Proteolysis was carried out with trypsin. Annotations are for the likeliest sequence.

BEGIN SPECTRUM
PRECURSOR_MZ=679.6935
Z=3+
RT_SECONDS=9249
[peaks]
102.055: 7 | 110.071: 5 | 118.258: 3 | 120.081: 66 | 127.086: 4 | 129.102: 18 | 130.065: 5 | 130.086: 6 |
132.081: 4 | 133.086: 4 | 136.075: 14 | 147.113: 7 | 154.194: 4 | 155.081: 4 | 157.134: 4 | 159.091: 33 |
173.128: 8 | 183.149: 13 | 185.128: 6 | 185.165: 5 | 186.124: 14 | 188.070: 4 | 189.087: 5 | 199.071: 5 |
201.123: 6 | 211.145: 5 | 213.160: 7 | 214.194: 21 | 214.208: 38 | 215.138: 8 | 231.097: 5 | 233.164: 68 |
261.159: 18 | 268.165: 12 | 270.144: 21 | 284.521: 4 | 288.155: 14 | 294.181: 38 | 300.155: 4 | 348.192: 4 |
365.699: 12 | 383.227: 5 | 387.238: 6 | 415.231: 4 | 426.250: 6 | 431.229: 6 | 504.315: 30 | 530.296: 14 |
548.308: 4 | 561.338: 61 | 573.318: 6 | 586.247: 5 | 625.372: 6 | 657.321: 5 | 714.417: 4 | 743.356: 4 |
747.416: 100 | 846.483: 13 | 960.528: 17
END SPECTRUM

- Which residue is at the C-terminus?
  Lysine, K.

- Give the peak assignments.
  147.11 -> y1, 294.18 -> y2, 504.32 -> y4, 561.34 -> y5, 747.42 -> y6, 846.48 -> y7, 960.53 -> y8, 261.16 -> b2, 348.19 -> b3, 548.31 -> b5, 129.10 -> y1-H2O, 130.09 -> y1-NH3, 365.70 -> y6-NH3^2+, 415.23 -> y7-NH3^2+, 431.23 -> b4-H2O, 530.30 -> b5-H2O, 714.42 -> b7-H2O, 233.16 -> a2, 127.09 -> int. GP-CO, 155.08 -> int. GP, 157.13 -> int. LA-CO, 173.13 -> int. IS-CO, 183.15 -> int. PI-CO, 185.13 -> int. LA, 185.17 -> int. VL-CO, 189.09 -> int. ST, 201.12 -> int. IS, 211.15 -> int. PI, 213.16 -> int. VL, 231.10 -> int. TE, 268.17 -> int. GPI, 270.14 -> int. STV-H2O, 288.16 -> int. STV, 300.16 -> int. LAD, 102.06 -> imm E, 120.08 -> imm F, 159.09 -> imm W

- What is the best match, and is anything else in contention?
    FISTVLADTENVWGPIFK (confidence 0.99)

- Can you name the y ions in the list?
  y1, y2, y4, y5, y6, y7 and y8.

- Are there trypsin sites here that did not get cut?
  Zero missed sites.

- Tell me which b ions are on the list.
  b2, b3 and b5.

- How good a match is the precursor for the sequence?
  Against the calculated m/z of 679.6946, the error is -1.6 ppm.